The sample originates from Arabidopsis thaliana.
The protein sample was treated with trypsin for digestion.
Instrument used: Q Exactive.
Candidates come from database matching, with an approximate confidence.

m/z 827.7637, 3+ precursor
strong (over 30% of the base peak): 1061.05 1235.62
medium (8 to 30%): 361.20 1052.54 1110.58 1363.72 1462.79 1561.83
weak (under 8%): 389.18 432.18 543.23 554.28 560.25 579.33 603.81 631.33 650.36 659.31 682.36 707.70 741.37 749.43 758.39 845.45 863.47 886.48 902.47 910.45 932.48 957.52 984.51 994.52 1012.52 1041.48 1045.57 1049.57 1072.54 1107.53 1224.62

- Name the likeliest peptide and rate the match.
  NFVPGYNQVVKGEWNVAGIAYR
Match confidence: 99%

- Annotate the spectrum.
  579.33 → y5
650.36 → y6
749.43 → y7
863.47 → y8
1049.57 → y9
1235.62 → y11
1363.72 → y12
682.36 → y12^2
1462.79 → y13
1561.83 → y14
845.45 → y15^2
902.47 → y16^2
1012.52 → y18^2
1061.05 → y19^2
707.70 → y19^3
1110.58 → y20^2
1072.54 → b20^2
1052.54 → y19-NH3^2
560.25 → PGYNQ internal